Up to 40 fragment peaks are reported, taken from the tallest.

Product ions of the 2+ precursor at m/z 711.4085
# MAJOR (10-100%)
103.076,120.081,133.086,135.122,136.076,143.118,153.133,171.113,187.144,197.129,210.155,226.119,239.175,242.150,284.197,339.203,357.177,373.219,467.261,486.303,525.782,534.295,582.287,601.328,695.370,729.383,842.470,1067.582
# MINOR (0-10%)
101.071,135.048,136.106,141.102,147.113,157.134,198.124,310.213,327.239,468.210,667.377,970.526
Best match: LGLAPQIQDLYGK[Label:13C(6)]
Probability: 99%
PTMs: a heavy SILAC label on K13
Formula: C59[13C]6H106N16O19
Matched intensity: 80%
Backbone bonds with an ion: 11 of 12
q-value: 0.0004
Measured neutral mass: 1420.802 Da
Order taken from the database: L1-G2
Marked peaks:
mz,ion
101.071,imm. Q
135.122,y1-H2O+
136.076,imm. Y
136.106,y1-NH3+
143.118,a2+
153.133,y1+
171.113,b2+
198.124,int(PQ-CO)
210.155,y2+
226.119,int(PQ)
242.150,int(QI)
284.197,b3+
339.203,int(PQI)
357.177,int(IQD)
373.219,y3+
467.261,int(PQIQ)
486.303,y4+
525.782,y9-NH3++
534.295,y9++
582.287,int(PQIQD)
601.328,y5+
695.370,int(PQIQDL)
729.383,y6+
842.470,y7+
970.526,y8+
1067.582,y9+

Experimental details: Origin (species): Mus musculus. The sample: treatment: germ-free. The proteins had been digested by trypsin. Fragmentation was done with HCD.